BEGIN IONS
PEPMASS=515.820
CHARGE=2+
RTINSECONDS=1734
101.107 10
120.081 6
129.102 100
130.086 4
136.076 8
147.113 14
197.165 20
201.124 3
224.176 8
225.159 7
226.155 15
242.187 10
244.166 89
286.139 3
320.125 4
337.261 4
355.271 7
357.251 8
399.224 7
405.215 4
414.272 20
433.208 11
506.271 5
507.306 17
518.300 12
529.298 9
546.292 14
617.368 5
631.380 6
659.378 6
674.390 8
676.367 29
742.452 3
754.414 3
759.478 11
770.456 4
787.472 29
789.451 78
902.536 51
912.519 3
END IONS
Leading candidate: KLLFDGLPK
Certainty: 99%
Chemical formula: C50H83N11O12 | Bonds covered: 8 of 8 | From protein: UDP-N-acetylmuramoyl-L-alanyl-D-glutamate--2,6-diaminopimelate ligase (murE, F0RDS9) | Location: 222-230 | Species: Cellulophaga lytica | Residues the ladder does not order: none
Fragment assignments: 101.11 is a1+; 120.08 is imm F; 129.10 is y1-H2O+; 130.09 is y1-NH3+; 147.11 is y1+; 224.18 is b2-H2O+; 225.16 is b2-NH3+; 226.16 is y2-H2O+; 242.19 is b2+; 244.17 is y2+; 286.14 is internal DGL; 320.13 is internal FDG; 337.26 is b3-H2O+; 355.27 is b3+; 357.25 is y3+; 414.27 is y4+; 433.21 is internal LFDG; 507.31 is precursor-NH3++; 529.30 is y5+; 617.37 is b5+; 674.39 is b6+; 676.37 is y6+; 759.48 is a7+; 787.47 is b7+; 789.45 is y7+; 902.54 is y8+

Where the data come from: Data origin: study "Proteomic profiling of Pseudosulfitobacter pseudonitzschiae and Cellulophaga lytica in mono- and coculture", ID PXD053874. Species in the dataset: Cellulophaga lytica and Pseudosulfitobacter pseudonitzschiae. The digest was prepared with trypsin. The mass spectrometer used was Orbitrap Exploris 480, with HCD as the fragmentation method.